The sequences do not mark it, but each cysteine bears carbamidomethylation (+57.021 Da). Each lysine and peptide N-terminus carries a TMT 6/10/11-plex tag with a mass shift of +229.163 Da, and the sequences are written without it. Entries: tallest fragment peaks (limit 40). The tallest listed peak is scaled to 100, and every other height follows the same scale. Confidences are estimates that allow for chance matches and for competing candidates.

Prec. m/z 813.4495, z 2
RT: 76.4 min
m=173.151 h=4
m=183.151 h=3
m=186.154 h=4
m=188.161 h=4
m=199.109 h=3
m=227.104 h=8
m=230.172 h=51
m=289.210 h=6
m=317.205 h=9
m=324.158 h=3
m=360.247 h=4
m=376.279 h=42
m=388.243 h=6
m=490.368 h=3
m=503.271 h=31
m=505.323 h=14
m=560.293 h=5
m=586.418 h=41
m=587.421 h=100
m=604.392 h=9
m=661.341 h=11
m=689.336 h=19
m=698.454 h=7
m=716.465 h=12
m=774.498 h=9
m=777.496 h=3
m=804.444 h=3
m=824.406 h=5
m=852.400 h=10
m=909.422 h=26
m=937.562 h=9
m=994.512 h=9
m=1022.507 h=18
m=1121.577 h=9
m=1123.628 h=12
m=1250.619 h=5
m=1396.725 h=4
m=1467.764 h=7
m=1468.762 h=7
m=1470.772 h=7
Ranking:
#1 SADGEYGLVEK | 99%
Modified residues: only the fixed ones
Theoretical neutral mass: 1624.8714 Da
Mass error: +8.0 ppm
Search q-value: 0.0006
Measured neutral mass: 1624.884 Da
Termini: one end was not made by the enzyme
What each peak is: intact tag (230.172), a1 (289.210), b1 (317.205), a2 (360.247), y1 (376.279), b2 (388.243), b3 (503.271), y2 (505.323), b4 (560.293), y3 (604.392), a5 (661.341), b5 (689.336), y5 (774.498), precursor-H2O++ (804.444), a6 (824.406), b6 (852.400), b7 (909.422), y6 (937.562), a8 (994.512), b8 (1022.507), b9 (1121.577), y8 (1123.628), b10 (1250.619)

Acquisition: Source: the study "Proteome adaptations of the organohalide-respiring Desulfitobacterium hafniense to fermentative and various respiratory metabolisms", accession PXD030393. The sample under study is from Desulfitobacterium hafniense DCB-2. Recorded for this sample: strain: DCB-2; material: cells; extract: OFF-Gel peptide fraction; fraction: 01. Digest: trypsin. The instrument in this experiment was Orbitrap Fusion Lumos; ions were fragmented by HCD.